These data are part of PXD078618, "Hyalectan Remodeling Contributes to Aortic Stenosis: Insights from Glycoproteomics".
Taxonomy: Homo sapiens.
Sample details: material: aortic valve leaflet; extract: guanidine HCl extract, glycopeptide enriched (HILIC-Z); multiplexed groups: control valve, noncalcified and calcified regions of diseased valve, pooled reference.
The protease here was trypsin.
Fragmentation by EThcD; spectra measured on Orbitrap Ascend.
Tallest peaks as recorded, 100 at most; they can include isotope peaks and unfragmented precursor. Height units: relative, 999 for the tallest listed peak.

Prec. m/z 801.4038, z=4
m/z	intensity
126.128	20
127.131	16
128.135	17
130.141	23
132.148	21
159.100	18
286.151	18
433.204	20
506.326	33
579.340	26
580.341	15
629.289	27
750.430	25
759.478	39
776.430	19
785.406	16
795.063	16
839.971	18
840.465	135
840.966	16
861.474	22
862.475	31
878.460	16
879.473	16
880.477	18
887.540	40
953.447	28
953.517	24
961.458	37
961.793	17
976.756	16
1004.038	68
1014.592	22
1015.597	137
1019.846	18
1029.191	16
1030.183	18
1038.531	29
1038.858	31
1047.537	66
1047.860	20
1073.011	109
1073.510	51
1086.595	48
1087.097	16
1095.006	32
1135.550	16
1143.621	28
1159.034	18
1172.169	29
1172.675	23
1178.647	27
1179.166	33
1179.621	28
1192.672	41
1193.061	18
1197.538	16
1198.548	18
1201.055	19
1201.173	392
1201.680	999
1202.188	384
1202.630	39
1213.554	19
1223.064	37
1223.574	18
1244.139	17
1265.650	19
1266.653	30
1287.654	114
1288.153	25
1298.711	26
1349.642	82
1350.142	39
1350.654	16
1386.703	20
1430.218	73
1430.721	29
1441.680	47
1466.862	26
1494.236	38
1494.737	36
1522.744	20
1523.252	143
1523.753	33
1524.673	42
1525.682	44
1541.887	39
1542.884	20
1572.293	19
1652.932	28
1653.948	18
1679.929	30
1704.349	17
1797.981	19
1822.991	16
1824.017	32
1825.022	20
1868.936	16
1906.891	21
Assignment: [TMTpro]-SPRPQQDPARPQEPTM[Oxidation]PPPETPSEGR - 0.98
Formula: C129[13C]7H217N39[15N]2O46S | Cleavages seen: 14 of 25 | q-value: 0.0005 | Source protein: Protein PML (PML, P29590) | Organism: Homo sapiens
Fragment annotation:
* 1523.252 = c25(2+)
* 1015.597 = c6
* 840.465 = c12(2+)
* 1287.654 = c20(2+)
* 1349.642 = z24(2+)
* 1430.218 = c23(2+)
* 1004.038 = c15(2+)
* 1525.682 = z14+1
* 1524.673 = z14
* 887.540 = c5
* 1350.142 = z24(2+) iso1
* 759.478 = c4
* 1223.064 = z22(2+)
* 961.458 = y17(2+)
* 506.326 = c2
* 1523.753 = c25(2+) iso1
* 1095.006 = z20(2+)
* 1679.929 = c12
* 1430.721 = c23(2+) iso1
* 953.447 = z9
* 629.289 = y6-17
* 1298.711 = c9
* 1288.153 = c20(2+) iso1
* 953.517 = c14(2+)
* 130.141 = tag reporter
* 1014.592 = c6-1
* 132.148 = tag reporter
* 1906.891 = z17+1
* 1386.703 = c22(2+)
* 126.128 = tag reporter
* 433.204 = z4+1
* 1213.554 = y11
* 776.430 = c11(2+)
* 1159.034 = z21(2+)
* 159.100 = z1
* 1198.548 = z11 iso1
* 1223.574 = z22(2+) iso1
* 128.135 = tag reporter
* 1350.654 = z24(2+) iso2
* 785.406 = prec-64(4+)
* 127.131 = tag reporter
* 1197.538 = z11
* 840.966 = c12(2+) iso1